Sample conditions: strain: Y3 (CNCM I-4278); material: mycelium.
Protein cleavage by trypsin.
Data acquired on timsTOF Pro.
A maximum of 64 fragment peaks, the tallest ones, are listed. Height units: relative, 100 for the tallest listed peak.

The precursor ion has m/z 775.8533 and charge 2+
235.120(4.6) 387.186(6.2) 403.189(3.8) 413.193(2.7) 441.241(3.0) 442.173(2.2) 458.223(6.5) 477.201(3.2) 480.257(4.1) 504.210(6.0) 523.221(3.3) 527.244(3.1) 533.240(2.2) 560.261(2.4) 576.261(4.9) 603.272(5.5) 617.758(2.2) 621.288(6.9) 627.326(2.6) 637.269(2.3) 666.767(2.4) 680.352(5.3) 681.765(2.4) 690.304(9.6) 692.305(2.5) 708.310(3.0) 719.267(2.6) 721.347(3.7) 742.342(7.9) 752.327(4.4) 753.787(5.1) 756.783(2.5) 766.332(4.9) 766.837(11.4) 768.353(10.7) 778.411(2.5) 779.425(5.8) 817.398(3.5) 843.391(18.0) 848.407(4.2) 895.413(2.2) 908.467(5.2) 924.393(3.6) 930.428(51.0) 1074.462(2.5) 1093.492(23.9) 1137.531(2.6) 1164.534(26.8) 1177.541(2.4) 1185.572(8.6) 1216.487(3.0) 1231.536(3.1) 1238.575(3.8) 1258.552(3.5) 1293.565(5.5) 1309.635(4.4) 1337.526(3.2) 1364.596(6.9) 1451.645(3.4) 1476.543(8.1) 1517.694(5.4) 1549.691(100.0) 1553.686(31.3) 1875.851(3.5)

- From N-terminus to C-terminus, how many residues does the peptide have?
  14 residues long.

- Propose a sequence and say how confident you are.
  #1 VSAEAYSTDFFSAR | 0.99

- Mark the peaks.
  387.186 -> b(4) | 413.193 -> y(7)-H2O²⁺ | 458.223 -> b(5) | 480.257 -> y(4) | 603.272 -> b(6)-H2O | 621.288 -> b(6) | 627.326 -> y(5) | 690.304 -> b(7)-H2O | 708.310 -> b(7) | 742.342 -> y(6) | 843.391 -> y(7) | 924.393 -> b(9) | 930.428 -> y(8) | 1093.492 -> y(9) | 1164.534 -> y(10) | 1293.565 -> y(11) | 1364.596 -> y(12) | 1451.645 -> y(13)

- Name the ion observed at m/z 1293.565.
  The ion y(11) gives the peak at m/z 1293.565; it corresponds to the last 11 residues (EAYSTDFFSAR), charge 1+.

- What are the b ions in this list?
  b4, b5, b6, b7 and b9.

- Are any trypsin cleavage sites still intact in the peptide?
  None present.

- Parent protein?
  Maintenance of telomere capping protein 1 (PDIGIT_LOCUS10976, A0A9W4UKW3), residues 300 to 313.